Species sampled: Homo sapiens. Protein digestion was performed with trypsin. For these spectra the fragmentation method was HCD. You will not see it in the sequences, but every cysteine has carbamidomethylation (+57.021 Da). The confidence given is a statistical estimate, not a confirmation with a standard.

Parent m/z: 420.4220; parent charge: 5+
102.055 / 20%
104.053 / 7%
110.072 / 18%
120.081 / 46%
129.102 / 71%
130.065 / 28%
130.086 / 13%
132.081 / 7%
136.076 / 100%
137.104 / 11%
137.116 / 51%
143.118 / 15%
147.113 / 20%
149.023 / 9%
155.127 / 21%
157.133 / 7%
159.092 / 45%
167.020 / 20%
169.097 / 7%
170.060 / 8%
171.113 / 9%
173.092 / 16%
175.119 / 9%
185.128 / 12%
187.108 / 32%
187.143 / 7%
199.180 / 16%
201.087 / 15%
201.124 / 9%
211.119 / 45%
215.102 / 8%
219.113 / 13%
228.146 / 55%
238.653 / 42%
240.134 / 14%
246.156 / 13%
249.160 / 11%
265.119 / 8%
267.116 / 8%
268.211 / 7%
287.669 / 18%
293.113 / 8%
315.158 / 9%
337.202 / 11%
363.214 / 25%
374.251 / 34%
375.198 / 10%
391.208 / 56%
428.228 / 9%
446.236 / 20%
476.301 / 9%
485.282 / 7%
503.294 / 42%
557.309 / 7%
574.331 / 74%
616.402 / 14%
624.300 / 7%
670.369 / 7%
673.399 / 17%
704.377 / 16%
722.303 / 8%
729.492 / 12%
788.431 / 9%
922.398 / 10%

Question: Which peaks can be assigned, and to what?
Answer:
ion	m/z
immonium E	102.055
y1-H2O	129.102
y1-NH3	130.086
immonium Y	136.076
int VA-CO	143.118
y1	147.113
int LA-CO	157.133
immonium W	159.092
int VA	171.113
int AE-CO	173.092
int LA	185.128
int DV-CO	187.108
int AE	201.087
b2-NH3	211.119
int DV	215.102
b2	228.146
int YE-CO	265.119
y5 2+	287.669
int YE	293.113
y6 2+	337.202
a3	363.214
y3	374.251
b3	391.208
int AEAR	428.228
y4-H2O	485.282
y4	503.294
y5	574.331
y6	673.399
b6	704.377
y7	788.431

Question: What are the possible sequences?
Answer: ARYLAEKYEWDVAEARK
Confidence: 99%